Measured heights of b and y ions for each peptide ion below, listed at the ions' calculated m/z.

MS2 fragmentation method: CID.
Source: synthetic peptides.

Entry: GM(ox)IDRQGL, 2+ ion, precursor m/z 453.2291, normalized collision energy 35
[132.102, 3] y1
[189.123, 18] y2
[205.064, 56] b2
[237.145, 1] y4^2
[317.182, 6] y3
[318.148, 21] b3
[351.201, 4] y6^2
[359.171, 5] b6^2
[387.682, 23] b7^2
[424.718, 27] y7^2
[433.175, 10] b4
[473.283, 15] y4
[588.310, 74] y5
[589.276, 32] b5
[701.394, 100] y6
[717.335, 28] b6
[774.356, 17] b7

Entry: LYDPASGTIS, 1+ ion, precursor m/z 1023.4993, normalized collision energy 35
[464.235, 1] y5
[560.271, 7] b5
[632.325, 28] y7
[647.304, 8] b6
[704.325, 7] b7
[747.352, 8] y8
[805.373, 32] b8
[918.457, 100] b9

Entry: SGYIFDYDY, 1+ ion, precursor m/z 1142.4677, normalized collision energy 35
[421.208, 11] b4
[460.171, 3] y3
[568.277, 24] b5
[575.198, 3] y4
[683.304, 40] b6
[722.267, 33] y5
[835.351, 17] y6
[846.367, 96] b7
[961.394, 100] b8
[998.414, 5] y7

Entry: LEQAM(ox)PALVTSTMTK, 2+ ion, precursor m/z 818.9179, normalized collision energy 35
[371.193, 4] b3
[440.744, 1] y8^2
[442.230, 3] b4
[480.249, 2] y4
[524.789, 5] y10^2
[567.281, 4] y5
[589.265, 25] b5
[598.307, 1] y11^2
[668.328, 16] y6
[686.318, 1] b6
[697.855, 19] y13^2
[757.355, 5] b7
[762.376, 3] y14^2
[767.397, 16] y7
[870.439, 7] b8
[880.481, 5] y8
[951.518, 3] y9
[969.507, 8] b9
[1048.571, 100] y10
[1070.555, 3] b10
[1195.606, 16] y11
[1266.643, 11] y12

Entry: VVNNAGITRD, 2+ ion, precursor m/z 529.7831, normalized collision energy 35
[199.144, 9] b2
[281.153, 2] y5^2
[290.146, 8] y2
[313.187, 5] b3
[373.693, 1] y7^2
[391.194, 28] y3
[427.230, 8] b4
[430.715, 14] y8^2
[463.264, 100] b9^2
[480.249, 4] y9^2
[498.267, 32] b5
[504.278, 9] y4
[555.289, 2] b6
[561.299, 53] y5
[632.336, 14] y6
[668.373, 6] b7
[746.379, 11] y7
[769.420, 2] b8
[860.422, 45] y8
[959.490, 1] y9

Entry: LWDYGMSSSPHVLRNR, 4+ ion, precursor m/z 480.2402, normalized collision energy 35
[175.119, 2] y1
[186.787, 8] y4^3
[297.847, 7] y7^3
[300.171, 36] b2
[326.858, 5] y8^3
[329.211, 2] y5^2
[355.869, 8] y9^3
[384.879, 38] y10^3
[397.741, 3] y6^2
[415.198, 12] b3
[428.559, 10] y11^3
[445.263, 6] y3
[446.267, 46] y7^2
[447.567, 14] y12^3
[489.783, 33] y8^2
[501.921, 21] y13^3
[533.299, 54] y9^2
[540.263, 100] y14^3
[543.933, 3] b14^3
[558.347, 15] y4
[576.815, 92] y10^2
[578.261, 16] b4
[581.947, 4] b15^3
[602.290, 37] y15^3
[631.269, 2] b11^2
[635.282, 34] b5
[642.336, 16] y11^2
[670.846, 88] y12^2
[680.803, 4] b12^2
[752.378, 7] y13^2
[766.323, 17] b6
[853.355, 2] b7

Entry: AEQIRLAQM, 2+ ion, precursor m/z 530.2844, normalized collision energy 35
[201.087, 5] b2
[278.117, 19] y2
[329.146, 9] b3
[349.154, 5] y3
[356.211, 2] b6^2
[391.730, 11] b7^2
[430.245, 16] y7^2
[442.230, 16] b4
[455.759, 100] b8^2
[462.238, 13] y4
[494.766, 1] y8^2
[598.331, 21] b5
[618.339, 16] y5
[711.415, 13] b6
[731.423, 9] y6
[782.452, 57] b7
[859.482, 9] y7
[910.510, 23] b8